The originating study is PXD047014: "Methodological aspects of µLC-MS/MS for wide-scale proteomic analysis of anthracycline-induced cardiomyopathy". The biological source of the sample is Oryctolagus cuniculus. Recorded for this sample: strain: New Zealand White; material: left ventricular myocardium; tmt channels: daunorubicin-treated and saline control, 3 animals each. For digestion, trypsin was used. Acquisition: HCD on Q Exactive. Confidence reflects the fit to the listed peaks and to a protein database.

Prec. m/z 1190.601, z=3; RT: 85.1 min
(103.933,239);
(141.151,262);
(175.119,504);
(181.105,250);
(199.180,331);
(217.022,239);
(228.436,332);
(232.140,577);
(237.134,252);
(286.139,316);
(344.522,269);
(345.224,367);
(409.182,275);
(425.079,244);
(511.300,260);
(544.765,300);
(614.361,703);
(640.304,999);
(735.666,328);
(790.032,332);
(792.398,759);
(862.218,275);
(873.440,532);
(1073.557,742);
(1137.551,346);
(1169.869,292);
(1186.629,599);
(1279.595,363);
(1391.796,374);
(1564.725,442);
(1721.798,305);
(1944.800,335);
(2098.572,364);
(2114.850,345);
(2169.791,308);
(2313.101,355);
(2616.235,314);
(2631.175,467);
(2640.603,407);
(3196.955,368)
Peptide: HVGDLGNVTAGSNGVADVLIEDSVISLSGDM[Oxidation]SVIGR
How sure: very likely
Chemical formula: C149H249N43O56S; Taxon: Oryctolagus cuniculus; Observed mass: 3568.781 Da; Order taken from the database: H1-V2, G3-D4, L5-V8, T9-G14, V15-D17, V18-I25, S26-V33
Assignments: 175.119 is y1+, 232.140 is y2+, 345.224 is y3+, 1137.551 is y11+, 237.134 is b2+, 409.182 is b4+, 792.398 is b8+, 1279.595 is b14+, 640.304 is b14++, 1564.725 is b17+, 614.361 is y6-CH4SO+, 873.440 is y9-CH4SO+, 1073.557 is y11-CH4SO+, 286.139 is internal GDL